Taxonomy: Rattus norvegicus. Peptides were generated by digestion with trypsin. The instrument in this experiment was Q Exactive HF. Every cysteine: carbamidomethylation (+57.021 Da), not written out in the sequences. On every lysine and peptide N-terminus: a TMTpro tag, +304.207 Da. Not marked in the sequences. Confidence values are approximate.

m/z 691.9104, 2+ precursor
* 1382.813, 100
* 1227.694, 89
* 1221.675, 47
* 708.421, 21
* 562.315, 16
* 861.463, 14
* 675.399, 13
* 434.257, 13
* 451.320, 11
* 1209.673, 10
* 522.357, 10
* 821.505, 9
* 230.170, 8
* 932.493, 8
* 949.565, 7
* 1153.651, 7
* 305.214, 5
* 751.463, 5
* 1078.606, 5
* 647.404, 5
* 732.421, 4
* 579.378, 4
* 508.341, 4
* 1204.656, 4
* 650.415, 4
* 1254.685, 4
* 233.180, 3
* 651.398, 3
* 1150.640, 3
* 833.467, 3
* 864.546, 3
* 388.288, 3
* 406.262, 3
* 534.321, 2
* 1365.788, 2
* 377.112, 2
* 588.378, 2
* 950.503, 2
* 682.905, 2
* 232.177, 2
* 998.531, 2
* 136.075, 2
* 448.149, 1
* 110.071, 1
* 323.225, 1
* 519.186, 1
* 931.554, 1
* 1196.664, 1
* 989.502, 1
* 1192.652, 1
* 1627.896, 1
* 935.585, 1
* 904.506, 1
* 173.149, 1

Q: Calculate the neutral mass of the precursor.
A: 1381.806 Da [(m/z − 1.00728) × 2].

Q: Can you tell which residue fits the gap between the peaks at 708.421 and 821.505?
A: It works out to 113.084, which fits leucine or isoleucine (L/I) (residue mass 113.084).

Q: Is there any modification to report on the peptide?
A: Nope.

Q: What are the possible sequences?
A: EQIGEAK (confidence 99%)

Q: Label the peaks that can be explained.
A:
| m/z | ion |
|---|---|
| 305.214 | tag ion |
| 406.262 | a1 |
| 434.257 | b1 |
| 451.320 | y1 |
| 522.357 | y2 |
| 534.321 | a2 |
| 562.315 | b2 |
| 647.404 | a3 |
| 651.398 | y3 |
| 675.399 | b3 |
| 682.905 | prec-H2O++ |
| 708.421 | y4 |
| 732.421 | b4 |
| 821.505 | y5 |
| 833.467 | a5 |
| 861.463 | b5 |
| 904.506 | a6 |
| 931.554 | y6-H2O |
| 932.493 | b6 |
| 949.565 | y6 |
| 1382.813 | prec |